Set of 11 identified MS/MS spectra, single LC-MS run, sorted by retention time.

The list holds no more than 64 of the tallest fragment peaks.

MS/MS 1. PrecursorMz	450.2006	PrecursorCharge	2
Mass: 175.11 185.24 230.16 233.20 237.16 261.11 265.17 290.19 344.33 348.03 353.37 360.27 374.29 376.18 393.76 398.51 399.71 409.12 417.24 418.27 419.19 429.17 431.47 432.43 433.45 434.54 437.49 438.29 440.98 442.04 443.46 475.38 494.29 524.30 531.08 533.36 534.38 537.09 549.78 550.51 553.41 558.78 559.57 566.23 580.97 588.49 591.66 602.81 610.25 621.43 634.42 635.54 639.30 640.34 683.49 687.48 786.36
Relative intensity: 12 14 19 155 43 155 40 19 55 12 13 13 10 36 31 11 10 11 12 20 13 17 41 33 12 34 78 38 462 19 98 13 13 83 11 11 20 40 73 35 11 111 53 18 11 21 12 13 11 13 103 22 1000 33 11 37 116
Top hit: IFDSM[Oxidation]DR (99%)
Fragment assignments: y5+ = 639.30 | precursor-H2O++ = 440.98 | a2+ = 233.20 | b2+ = 261.11 | y6+ = 786.36 | y4+ = 524.30 | b3+ = 376.18 | y5+ M+1 = 640.34 | y6++ = 393.76

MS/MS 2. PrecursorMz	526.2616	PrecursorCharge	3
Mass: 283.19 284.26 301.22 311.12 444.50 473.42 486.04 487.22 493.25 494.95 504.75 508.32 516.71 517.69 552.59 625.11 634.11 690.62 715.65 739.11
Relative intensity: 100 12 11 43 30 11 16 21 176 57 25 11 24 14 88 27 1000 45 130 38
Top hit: FYYDEEEKKVAR (90%)
Fragment assignments: y10++ = 634.11 | y11++ = 715.65 | a2+ = 283.19 | y9++ or b8++ = 552.59 | y8++ = 494.95 | b2+ = 311.12

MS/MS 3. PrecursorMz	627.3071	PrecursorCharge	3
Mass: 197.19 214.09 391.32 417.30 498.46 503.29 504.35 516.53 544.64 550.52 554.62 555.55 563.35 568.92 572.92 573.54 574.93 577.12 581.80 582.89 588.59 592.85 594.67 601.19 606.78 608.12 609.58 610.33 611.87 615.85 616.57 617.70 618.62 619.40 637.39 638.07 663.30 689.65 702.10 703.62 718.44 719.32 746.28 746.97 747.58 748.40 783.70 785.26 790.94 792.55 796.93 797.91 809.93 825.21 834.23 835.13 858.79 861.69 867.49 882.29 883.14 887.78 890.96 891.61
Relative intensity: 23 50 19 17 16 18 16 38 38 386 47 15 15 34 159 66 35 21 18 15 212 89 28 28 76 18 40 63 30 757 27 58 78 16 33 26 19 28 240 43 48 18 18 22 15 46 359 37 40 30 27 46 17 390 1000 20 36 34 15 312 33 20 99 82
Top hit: VNTYEELRENELQDK (99%)
Fragment assignments: y13++ = 834.23 | b10-H2O++ = 615.85 | y12++ = 783.70 | y11++ = 702.10 | y9++ = 572.92 | y14++ = 890.96 | b2+ = 214.09 | y10++ = 637.39 | b2-NH3+ = 197.19

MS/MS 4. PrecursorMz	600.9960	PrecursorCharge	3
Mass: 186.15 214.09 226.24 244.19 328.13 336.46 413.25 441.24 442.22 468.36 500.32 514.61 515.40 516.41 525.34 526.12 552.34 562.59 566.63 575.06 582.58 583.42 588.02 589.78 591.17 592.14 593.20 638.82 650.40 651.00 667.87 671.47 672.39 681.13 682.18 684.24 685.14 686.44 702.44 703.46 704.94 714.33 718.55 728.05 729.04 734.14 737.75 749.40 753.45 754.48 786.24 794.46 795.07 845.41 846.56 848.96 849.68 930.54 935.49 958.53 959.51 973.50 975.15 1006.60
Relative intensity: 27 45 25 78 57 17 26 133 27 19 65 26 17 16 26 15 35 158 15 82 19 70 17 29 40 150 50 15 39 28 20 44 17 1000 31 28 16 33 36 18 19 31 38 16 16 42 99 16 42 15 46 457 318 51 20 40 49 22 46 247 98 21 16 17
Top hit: NVNIPVPAGVEHGQTIR (85%)
Fragment assignments: y13++ = 681.13 | y15++ = 794.46 | b4+ = 441.24 | y14++ = 737.75 | y4-NH3+ = 500.32 | b3+ = 328.13 | b2+ = 214.09 | a2+ = 186.15 | b4+ M+1 = 442.22

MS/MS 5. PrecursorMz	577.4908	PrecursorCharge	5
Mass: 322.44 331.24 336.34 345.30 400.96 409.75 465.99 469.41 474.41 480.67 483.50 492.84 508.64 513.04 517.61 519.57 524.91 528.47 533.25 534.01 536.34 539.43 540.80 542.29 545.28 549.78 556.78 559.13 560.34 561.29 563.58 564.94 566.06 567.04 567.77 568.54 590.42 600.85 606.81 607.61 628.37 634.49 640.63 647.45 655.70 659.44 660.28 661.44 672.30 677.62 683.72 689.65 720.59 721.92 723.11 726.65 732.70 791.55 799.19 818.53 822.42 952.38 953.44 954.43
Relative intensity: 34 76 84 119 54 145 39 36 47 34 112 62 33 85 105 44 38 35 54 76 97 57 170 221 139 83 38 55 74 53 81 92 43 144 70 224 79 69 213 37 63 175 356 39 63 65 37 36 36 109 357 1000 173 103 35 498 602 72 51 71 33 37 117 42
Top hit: TKTDSGVEFTTTGSHSDKGIISGSLETK (98%)
Fragment assignments: y20+++ = 689.65 | y21+++ = 732.70 | y19+++ = 640.63 | y18+++ = 606.81 | y6+ or y19-H2O+++ = 634.49 | b8++ = 409.75 | y11++ or y17-H2O+++ = 567.04 | b7++ = 345.30 | b9++ = 483.50 | b15+++ = 517.61 | b21+++ = 721.92 | b6+ = 590.42 | b3+ = 331.24 | b8+ = 818.53 | b5+ = 533.25 | b7-NH3+ = 672.30

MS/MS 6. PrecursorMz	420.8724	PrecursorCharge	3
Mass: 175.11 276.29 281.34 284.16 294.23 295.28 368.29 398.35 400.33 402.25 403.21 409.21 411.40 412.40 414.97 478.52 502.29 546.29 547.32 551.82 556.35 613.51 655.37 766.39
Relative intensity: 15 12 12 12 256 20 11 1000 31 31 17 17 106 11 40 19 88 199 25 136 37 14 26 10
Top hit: GTFNFDEFKR (90%)
Fragment assignments: y8++ = 551.82 | precursor-H2O+++ = 414.97

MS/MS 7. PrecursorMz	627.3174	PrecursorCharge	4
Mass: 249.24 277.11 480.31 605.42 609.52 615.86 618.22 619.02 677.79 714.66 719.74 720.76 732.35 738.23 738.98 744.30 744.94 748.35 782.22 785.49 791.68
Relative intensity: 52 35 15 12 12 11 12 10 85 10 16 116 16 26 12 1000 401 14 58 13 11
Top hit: YLAEFATGTDRKDAAESSLVAYK (90%)
Fragment assignments: y21+++ = 744.30 | y20+++ = 720.76 | b12++ or y19+++ = 677.79 | a2+ = 249.24 | b2+ = 277.11 | y21-H2O+++ = 738.23

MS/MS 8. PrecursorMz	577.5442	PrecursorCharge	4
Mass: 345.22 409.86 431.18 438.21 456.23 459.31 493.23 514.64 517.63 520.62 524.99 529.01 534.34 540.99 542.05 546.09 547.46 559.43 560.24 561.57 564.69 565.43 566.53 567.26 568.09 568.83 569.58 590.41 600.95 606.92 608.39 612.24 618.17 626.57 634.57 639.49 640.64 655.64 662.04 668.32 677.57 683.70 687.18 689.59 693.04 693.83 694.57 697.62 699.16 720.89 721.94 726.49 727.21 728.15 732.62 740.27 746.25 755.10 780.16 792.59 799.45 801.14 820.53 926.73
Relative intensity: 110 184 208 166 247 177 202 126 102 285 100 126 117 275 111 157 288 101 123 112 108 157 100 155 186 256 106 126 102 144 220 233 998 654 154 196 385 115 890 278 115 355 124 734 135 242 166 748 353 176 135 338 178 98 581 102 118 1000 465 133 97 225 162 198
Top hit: VIGSVPDMDAADTEKAVQVAYK (90%)
Fragment assignments: y14++ = 755.10 | y17+++ = 618.17 | y12++ = 662.04 | y13++ = 697.62 | y11++ = 626.57 | y20+++ = 699.16 | b7+ = 668.32 | b5+ = 456.23 | b16++ = 801.14 | y5+ = 608.39 | y17++ = 926.73 | b5-H2O+ = 438.21 | y15++ = 820.53 | b11++ = 529.01 | b8+ = 799.45

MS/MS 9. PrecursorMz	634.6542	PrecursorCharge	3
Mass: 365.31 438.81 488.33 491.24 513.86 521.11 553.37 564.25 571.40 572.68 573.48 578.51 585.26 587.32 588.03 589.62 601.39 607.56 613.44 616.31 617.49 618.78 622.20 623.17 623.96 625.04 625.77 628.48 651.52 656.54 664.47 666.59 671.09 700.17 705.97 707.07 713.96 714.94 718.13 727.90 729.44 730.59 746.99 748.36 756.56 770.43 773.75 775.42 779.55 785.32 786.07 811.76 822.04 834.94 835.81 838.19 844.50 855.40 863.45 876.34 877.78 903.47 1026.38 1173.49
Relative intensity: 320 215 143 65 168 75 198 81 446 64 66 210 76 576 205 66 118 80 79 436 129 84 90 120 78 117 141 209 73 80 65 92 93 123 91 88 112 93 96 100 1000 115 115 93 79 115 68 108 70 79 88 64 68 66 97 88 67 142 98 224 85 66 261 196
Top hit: NIKGTYWYFPGADELK (99%)
Fragment assignments: y7+ = 729.44 | b9++ = 587.32 | y7++ = 365.31 | b8+ = 1026.38 | y8+ = 876.34 | y8++ = 438.81 | b9+ = 1173.49 | b8++ = 513.86 | y7+ M+1 = 730.59 | b7+ = 863.45 | b13-H2O++ = 748.36 | y10++ = 613.44 | y13++ = 773.75 | b14++ = 822.04 | b11++ = 664.47

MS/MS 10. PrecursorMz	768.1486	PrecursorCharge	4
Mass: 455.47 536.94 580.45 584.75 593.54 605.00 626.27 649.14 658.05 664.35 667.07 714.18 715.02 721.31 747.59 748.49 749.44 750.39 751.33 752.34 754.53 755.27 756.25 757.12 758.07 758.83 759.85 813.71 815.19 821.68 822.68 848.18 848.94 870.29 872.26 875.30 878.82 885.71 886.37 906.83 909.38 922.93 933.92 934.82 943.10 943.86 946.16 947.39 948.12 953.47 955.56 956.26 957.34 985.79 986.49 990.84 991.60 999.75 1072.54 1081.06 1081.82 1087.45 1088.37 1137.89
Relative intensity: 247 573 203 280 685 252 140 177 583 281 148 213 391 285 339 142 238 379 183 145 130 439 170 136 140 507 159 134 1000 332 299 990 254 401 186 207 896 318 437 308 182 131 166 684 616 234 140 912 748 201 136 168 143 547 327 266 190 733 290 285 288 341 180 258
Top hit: GHGDPNAM[Oxidation]LYLENSQVPTALKETEVLVK (90%)
Fragment assignments: y16++ = 878.82 | y18++ = 999.75 | b11++ = 593.54 | y17++ = 943.10 | b12++ = 658.05 | b10++ = 536.94 | b13++ = 715.02 | y15++ = 821.68 | b10+ = 1072.54 | y19++ = 1081.06 | y19+++ = 721.31 | y20++ = 1137.89 | b9++ = 455.47 | b14-H2O++ = 749.44 | y13++ = 714.18 | b16++ = 872.26 | b9+ = 909.38 | b7+ = 649.14

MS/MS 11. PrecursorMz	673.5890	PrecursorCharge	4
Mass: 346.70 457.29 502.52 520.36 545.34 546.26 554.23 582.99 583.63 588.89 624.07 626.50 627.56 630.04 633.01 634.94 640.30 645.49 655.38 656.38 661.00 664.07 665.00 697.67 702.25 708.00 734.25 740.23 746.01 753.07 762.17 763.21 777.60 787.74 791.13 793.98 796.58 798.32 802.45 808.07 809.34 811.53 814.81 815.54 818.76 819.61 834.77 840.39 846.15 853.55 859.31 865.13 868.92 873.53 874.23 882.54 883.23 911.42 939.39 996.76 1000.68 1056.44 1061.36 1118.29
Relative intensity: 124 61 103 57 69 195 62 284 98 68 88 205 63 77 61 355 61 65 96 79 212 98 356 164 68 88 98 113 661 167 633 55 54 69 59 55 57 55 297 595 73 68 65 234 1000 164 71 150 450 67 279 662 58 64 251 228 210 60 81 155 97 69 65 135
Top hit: VGNWNEDIQLEEDTLKDFLEKR (99%)
Fragment assignments: y13++ = 818.76 | y21+++ = 865.13 | y18+++ = 746.01 | y12++ = 762.17 | y19+++ = 808.07 | y20+++ = 846.15 | y16+++ = 665.00 | y14++ = 882.54 | y15+++ = 626.50 | y13+++ = 546.26 | y12-H2O++ = 753.07 | y11++ = 697.67 | y16++ = 996.76 | y18++ = 1118.29 | y5++ = 346.70 | b17++ = 1000.68 | y17+++ = 708.00 | y15++ = 939.39 | y4+ = 545.34 | b9+ = 1056.44 | b5-NH3+ = 554.23 | b4+ = 457.29 | y10++ = 633.01 | b8-NH3+ = 911.42 | b7-NH3+ = 798.32

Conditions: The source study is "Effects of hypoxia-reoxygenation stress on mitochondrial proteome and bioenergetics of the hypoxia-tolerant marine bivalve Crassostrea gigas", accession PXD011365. The sample was taken from Magallana gigas. Conditions of this sample: material: gill mitochondria. The peptides result from digestion with trypsin. Fragmentation was carried out by CID. MS2 resolution: low (0.5 m/z tolerance).